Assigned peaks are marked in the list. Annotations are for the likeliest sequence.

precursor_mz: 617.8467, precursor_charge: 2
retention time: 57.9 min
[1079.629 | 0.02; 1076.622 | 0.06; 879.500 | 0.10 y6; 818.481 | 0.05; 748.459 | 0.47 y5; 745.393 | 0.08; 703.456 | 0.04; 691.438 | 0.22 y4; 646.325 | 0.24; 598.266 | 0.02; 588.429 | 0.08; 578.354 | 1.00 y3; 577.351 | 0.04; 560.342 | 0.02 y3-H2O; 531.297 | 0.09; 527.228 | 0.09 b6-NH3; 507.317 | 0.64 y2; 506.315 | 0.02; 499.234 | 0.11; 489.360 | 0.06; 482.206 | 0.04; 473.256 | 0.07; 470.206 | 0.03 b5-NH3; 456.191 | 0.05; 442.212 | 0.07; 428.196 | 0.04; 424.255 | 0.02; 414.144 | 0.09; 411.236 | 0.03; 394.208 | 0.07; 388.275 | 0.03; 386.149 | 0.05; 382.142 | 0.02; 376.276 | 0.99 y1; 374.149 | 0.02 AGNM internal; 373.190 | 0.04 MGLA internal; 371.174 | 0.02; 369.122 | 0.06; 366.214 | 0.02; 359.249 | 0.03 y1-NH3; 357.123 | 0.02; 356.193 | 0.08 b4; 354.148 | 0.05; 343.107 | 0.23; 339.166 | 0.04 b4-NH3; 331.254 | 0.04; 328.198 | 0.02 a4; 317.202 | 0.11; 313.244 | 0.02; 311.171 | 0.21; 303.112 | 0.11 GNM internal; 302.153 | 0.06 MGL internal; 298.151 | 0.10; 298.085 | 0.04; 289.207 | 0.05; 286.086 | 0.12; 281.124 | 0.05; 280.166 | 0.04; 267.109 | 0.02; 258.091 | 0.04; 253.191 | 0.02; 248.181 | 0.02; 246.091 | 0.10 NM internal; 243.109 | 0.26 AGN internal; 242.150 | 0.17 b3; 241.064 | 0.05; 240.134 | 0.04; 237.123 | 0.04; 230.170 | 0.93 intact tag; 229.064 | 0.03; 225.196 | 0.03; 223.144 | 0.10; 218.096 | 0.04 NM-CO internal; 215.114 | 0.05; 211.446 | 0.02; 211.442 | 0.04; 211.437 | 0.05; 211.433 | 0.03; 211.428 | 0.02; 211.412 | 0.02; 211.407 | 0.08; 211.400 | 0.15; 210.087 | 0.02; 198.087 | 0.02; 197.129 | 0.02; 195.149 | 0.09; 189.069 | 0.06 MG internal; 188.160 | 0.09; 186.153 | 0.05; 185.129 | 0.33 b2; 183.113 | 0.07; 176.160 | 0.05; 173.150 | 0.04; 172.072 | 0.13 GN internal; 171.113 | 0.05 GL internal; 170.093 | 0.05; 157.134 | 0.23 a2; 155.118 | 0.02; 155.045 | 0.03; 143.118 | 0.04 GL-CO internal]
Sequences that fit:
1) IAGNMGLAMK[+229.1629] (0.99)
Modifications: a TMT 6/10/11-plex tag on K10; Molecular formula: C50[13C]4H96N13[15N]O14S2; Calculated mass: 1233.6776 Da; Precursor mass error: +1.0 ppm; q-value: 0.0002; From protein: Sterol carrier protein 2 (Scp2, P32020)

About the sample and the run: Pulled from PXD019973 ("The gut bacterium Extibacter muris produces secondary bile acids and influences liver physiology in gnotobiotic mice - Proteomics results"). The sample comes from Mus musculus. Conditions of this sample: material: liver. Digestion was done with trypsin. Spectra from Q Exactive HF.